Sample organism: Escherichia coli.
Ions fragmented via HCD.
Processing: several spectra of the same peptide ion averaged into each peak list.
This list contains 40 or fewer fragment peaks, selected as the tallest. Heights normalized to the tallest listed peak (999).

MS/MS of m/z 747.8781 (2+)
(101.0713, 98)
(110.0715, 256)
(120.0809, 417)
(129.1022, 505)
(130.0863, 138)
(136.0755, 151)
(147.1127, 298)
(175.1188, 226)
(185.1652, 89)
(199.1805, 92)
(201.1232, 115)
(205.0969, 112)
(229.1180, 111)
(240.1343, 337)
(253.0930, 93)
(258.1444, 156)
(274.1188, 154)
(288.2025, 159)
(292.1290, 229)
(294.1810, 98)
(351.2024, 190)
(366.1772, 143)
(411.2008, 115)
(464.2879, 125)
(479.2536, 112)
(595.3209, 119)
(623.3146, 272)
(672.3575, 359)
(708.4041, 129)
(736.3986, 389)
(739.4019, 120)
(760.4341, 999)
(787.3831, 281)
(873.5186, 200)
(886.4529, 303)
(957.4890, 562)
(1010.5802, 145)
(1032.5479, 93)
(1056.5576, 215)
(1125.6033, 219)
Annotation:
| m/z | ion |
|---|---|
| 175.1188 | y1 |
| 672.3575 | y5 |
| 787.3831 | y6 |
| 886.4529 | y7 |
| 957.4890 | y8 |
| 479.2536 | y8^2 |
| 1056.5576 | y9 |
| 205.0969 | b2 |
| 292.1290 | b3 |
| 274.1188 | b3-H2O |
| 110.0715 | immonium H |
| 120.0809 | immonium F |
Peptide matches:
1) FGSFVAVDHVNFR (confident, 99%)
PTMs: none; Formula: C70H99N19O18; Calculated mass: 1493.7415 Da; Share of listed intensity explained: 36%; Bond coverage: 8 of 12; Taxon: Escherichia coli